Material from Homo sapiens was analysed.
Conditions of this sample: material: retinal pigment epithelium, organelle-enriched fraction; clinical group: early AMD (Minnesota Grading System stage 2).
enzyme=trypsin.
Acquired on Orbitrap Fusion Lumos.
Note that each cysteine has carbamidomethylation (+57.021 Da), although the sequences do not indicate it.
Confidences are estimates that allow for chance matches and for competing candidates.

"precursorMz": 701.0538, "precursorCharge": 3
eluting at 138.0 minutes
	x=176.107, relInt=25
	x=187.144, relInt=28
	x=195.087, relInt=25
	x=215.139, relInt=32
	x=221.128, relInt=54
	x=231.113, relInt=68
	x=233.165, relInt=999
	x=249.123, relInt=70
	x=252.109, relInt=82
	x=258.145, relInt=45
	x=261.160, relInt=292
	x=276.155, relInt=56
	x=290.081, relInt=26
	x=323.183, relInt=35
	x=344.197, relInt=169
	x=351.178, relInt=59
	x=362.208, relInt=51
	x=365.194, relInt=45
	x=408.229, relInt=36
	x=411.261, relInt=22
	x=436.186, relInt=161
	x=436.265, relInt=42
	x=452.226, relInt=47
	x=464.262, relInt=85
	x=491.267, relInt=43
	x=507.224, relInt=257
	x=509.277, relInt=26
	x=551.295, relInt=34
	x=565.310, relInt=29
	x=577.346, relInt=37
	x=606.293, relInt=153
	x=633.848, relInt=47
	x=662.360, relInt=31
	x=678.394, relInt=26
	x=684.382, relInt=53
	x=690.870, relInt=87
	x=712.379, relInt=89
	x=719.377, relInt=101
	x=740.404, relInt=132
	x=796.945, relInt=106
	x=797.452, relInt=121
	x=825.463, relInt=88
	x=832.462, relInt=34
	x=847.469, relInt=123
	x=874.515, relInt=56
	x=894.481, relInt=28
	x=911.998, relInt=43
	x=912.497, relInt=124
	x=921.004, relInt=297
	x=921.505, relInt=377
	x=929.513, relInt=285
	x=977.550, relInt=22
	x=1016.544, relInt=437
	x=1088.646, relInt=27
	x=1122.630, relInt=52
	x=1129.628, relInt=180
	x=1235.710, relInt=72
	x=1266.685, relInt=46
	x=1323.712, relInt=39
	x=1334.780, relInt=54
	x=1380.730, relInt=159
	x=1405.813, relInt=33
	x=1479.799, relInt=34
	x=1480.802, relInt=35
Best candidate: FIFTLVGGHISPLLVACEK
Match confidence: 99%
Modifications: only the fixed ones | Formula: C99H157N23O25S | Mass error: -2.2 ppm | Bonds covered: 17 of 18 | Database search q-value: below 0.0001 | Protein match: 2-hydroxyacyl-CoA lyase 2 (ILVBL, A1L0T0) | Taxon: Homo sapiens | Order not shown by the fragments: E18-K19
Fragment annotation:
m/z 233.165: a(2)
m/z 1016.544: y(9)
m/z 921.505: y(17)^2 M+1
m/z 921.004: y(17)^2
m/z 261.160: b(2)
m/z 929.513: y(8)
m/z 507.224: y(4)
m/z 1129.628: y(10)
m/z 344.197: IFT-H2O internal
m/z 436.186: y(3)
m/z 1380.730: y(13)
m/z 606.293: y(5)
m/z 740.404: y(14)^2
m/z 847.469: y(16)^2
m/z 797.452: y(15)^2 M+1
m/z 796.945: y(15)^2
m/z 719.377: y(6)
m/z 690.870: y(13)^2
m/z 252.109: GGH internal
m/z 249.123: FT internal
m/z 231.113: FT-H2O internal
m/z 351.178: VGGH internal
m/z 276.155: y(2)
m/z 221.128: FT-CO internal
m/z 362.208: IFT internal
m/z 633.848: y(11)^2
m/z 1266.685: y(11)
m/z 365.194: GGHI internal
m/z 258.145: y(2)-H2O
m/z 491.267: b(4)-H2O
m/z 911.998: y(17)-H2O^2
m/z 1323.712: y(12)
m/z 408.229: b(3)
m/z 1480.802: y(14) M+1
m/z 1479.799: y(14)
m/z 832.462: y(7)
m/z 215.139: TL internal
m/z 662.360: y(12)^2
m/z 187.144: TL-CO internal
m/z 509.277: b(4)
m/z 290.081: CE internal
m/z 195.087: GH internal
m/z 977.550: y(18)^2
m/z 411.261: ISPL internal